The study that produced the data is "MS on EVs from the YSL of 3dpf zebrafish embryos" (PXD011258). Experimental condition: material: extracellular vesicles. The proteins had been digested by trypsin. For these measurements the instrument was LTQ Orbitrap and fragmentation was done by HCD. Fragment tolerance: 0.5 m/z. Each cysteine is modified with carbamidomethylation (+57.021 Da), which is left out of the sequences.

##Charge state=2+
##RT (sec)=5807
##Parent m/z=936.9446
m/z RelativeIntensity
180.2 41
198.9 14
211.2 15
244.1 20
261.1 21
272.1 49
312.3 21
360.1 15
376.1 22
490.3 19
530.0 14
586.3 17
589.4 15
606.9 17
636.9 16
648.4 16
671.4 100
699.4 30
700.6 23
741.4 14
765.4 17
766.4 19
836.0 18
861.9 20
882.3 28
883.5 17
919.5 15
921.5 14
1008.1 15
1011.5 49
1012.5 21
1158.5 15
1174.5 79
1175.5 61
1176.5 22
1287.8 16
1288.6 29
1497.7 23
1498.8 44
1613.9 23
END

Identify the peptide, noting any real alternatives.
LM(ox)DPLLYEYAGTW(diox)PR
Est. probability: 90%
Other possibilities: nothing close

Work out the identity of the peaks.
244.1 → b2-NH3
261.1 → b2
272.1 → y2
376.1 → b3
490.3 → y3
586.3 → b5
648.4 → y5
671.4 → a6
699.4 → b6
882.3 → y7
883.5 → y7 isotope
1011.5 → y8
1012.5 → y8 isotope
1174.5 → y9
1175.5 → y9 isotope
1497.7 → y12

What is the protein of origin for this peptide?
Vitellogenin 5 precursor (vtg5, A0A8M1N6R0), residues 72 to 86.

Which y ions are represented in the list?
y2, y3, y5, y7, y8, y9 and y12.

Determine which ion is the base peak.
The annotation at m/z 671.4 is a6, which stands for the first 6 residues (LMDPLL), charge 1+, minus CO.